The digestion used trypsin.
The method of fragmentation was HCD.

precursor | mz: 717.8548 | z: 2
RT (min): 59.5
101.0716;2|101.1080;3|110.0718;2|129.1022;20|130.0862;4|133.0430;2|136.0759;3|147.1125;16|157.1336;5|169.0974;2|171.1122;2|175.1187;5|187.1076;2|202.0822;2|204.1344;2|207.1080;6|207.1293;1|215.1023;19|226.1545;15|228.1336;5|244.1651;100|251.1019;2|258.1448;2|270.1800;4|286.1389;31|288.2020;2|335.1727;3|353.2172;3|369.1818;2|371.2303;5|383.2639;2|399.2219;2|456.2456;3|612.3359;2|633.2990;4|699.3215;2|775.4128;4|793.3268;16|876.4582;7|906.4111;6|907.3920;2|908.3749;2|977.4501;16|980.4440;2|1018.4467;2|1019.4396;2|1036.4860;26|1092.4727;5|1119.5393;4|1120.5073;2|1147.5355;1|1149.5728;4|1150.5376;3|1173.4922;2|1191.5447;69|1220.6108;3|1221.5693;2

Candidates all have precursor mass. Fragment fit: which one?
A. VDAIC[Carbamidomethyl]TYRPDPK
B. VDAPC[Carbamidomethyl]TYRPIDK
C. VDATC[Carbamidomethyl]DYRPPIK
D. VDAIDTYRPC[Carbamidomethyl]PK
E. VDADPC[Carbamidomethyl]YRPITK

Best fit: A
Matched fragment ions of the b and y series: 12 for A, 5 for B, 5 for C, 9 for D and 5 for E.

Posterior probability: 0.99
What each peak is:
- 101.1080: imm K
- 129.1022: y1-H2O
- 130.0862: y1-NH3
- 133.0430: imm C(cam)
- 136.0759: imm Y
- 147.1125: y1
- 187.1076: a2
- 215.1023: b2
- 226.1545: y2-H2O
- 244.1651: y2
- 258.1448: a3
- 286.1389: b3
- 371.2303: a4
- 399.2219: b4
- 456.2456: y4
- 775.4128: y6
- 876.4582: y7
- 1036.4860: y8
- 1149.5728: y9
- 1191.5447: b10
- 1220.6108: y10